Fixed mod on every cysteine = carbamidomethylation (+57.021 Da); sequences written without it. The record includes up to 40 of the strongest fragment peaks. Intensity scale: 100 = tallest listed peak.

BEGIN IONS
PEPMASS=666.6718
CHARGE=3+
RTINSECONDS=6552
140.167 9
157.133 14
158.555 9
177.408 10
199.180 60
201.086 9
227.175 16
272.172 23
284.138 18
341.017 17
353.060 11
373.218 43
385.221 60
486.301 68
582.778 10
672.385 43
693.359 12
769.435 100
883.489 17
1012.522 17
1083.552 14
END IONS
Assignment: LIEALDEMAENPWITPR
ID confidence: very high
Lower-ranked matches: none found
Mods: none | Calculated monoisotopic mass: 1996.9928 Da | Error: +0.4 ppm | Explained intensity: 84% | Bond coverage: 9 of 16 | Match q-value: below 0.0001 | Source protein: Nucleotide-binding protein YvcJ (yvcJ, O06973) | Measured neutral mass: 1996.994 Da
Marked peaks: 272.17 y2, 373.22 y3, 486.30 y4, 672.39 y5, 769.44 y6, 385.22 y6(2+), 883.49 y7, 1012.52 y8, 1083.55 y9, 227.18 b2, 199.18 a2, 201.09 EA internal, 284.14 PW internal

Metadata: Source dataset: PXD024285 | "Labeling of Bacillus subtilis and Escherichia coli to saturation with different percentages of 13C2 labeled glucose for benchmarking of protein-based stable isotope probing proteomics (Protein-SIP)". Species in the dataset: Escherichia coli and Bacillus subtilis subsp. subtilis 6051-HGW. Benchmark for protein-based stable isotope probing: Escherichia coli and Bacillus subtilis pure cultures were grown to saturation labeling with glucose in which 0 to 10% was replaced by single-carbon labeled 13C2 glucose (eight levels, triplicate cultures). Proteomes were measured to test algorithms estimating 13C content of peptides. Recorded for this sample: strain: ATCC 6051; material: cells; medium: Bacillus minimal medium with glucose; treatment: glucose-2-13C labeling; dose: 0% 13C2 glucose (natural abundance). Digest: trypsin. The fragmentation method was HCD, and the measurements were made on Q Exactive Plus.